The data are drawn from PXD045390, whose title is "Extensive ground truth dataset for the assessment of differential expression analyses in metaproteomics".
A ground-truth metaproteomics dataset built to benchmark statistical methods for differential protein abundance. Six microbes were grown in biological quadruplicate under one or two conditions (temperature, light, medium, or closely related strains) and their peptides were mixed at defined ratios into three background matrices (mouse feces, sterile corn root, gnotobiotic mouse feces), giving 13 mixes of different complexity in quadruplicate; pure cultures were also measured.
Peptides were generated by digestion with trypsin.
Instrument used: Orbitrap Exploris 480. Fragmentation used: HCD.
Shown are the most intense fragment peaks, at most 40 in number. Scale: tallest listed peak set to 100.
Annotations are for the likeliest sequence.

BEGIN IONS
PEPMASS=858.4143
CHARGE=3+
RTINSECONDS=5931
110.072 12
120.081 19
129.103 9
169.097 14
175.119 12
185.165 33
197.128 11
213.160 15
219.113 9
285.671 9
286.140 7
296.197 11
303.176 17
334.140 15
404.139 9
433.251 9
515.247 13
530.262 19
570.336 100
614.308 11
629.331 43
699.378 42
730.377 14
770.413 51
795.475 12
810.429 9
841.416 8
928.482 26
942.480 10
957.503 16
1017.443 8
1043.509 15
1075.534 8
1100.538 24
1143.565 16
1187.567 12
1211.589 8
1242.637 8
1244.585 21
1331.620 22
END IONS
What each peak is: 175.119 -> y1 +R, 303.176 -> y2 +Q, 570.336 -> y5 +PAV, 285.671 -> y5++, 699.378 -> y6 +E, 770.413 -> y7 +A, 928.482 -> y9 +AS, 1043.509 -> y10 +D, 1100.538 -> y11 +G, 1187.567 -> y12 +S, 1244.585 -> y13 +G, 1331.620 -> y14 +S, 219.113 -> b2 +FA, 334.140 -> b3 +D, 530.262 -> b5 +PV, 629.331 -> b6 +V, 730.377 -> b7 +T, 957.503 -> b10 +GAV, 1143.565 -> b12 +AD, 1242.637 -> b13 +V, 169.097 -> int(PA), 197.128 -> int(PV), 286.140 -> int(VAD), 296.197 -> int(PVV), 120.081 -> immonium F
Candidates:
1. FADPVVTGAVADVSGSGDASAEPAVQR, highly likely, 90%
Modifications: none
Elemental formula: C109H173N31O41
Share of listed intensity explained: 76%
Bonds covered: 18 of 26
Measured neutral mass: 2572.221 Da
Order not fixed by the main ion series: F1-A2, P4-V5, G8-V10, A11-D12, A19-S20, P23-V25